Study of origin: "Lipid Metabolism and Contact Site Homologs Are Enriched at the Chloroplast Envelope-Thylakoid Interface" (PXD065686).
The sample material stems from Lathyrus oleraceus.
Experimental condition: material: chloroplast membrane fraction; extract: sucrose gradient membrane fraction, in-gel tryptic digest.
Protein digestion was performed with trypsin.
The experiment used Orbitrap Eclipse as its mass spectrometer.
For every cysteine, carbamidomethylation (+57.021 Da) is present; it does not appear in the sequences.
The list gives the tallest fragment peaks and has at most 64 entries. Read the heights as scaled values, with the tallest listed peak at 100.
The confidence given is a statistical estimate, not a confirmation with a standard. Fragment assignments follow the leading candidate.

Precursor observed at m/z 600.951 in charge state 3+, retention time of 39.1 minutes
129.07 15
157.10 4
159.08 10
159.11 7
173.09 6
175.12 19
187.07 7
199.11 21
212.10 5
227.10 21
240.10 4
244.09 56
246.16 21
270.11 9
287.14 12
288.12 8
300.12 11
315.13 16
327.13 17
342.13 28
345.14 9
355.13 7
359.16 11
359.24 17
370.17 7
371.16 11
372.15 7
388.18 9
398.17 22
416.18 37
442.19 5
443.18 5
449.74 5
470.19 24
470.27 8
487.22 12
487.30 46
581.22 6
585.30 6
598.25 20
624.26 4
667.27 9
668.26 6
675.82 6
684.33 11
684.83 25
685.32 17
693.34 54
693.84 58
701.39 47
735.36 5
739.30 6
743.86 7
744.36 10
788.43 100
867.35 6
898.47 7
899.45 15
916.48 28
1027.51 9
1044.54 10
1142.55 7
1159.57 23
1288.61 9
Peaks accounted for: b2 (129.07), AD-28 internal (159.08), AT internal (173.09), y1 (175.12), AD internal (187.07), TP internal (199.11), PE internal (227.10), b3 (244.09), y2 (246.16), DAT-18 internal (270.11), a4 (287.14), DAT internal (288.12), b4 (315.13), PED internal (342.13), ADAT internal (359.16), y3 (359.24), DQQ internal (372.15), a5 (388.18), b5-18 (398.17), b5 (416.18), y8-18^2 (449.74), PEDQ internal (470.19), y4-17 (470.27), y4 (487.30), y5-17 (585.30), PEDQQ internal (598.25), b7-18 (624.26), y12-18^2 (684.33), y12-17^2 (684.83), y12^2 (693.34), y12^2 isotope (693.84), y6 (701.39), b8-18 (739.30), y13^2 (743.86), y13^2 isotope (744.36), y7 (788.43), b9-18 (867.35), y8-18 (898.47), y8-17 (899.45), y8 (916.48), y9-17 (1027.51), y9 (1044.54), y10-17 (1142.55), y10 (1159.57), y11 (1288.61)
Sequences that fit: {"GADATPEDQQSVDQIAR": "confident, 99%"}
Formula: C72H117N23O31 | Calculated mass: 1799.8286 Da | Intensity explained: 85% | Cleavages seen: 14 of 16 | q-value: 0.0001 | Species: Pisum sativum | Neutral mass: 1799.831 Da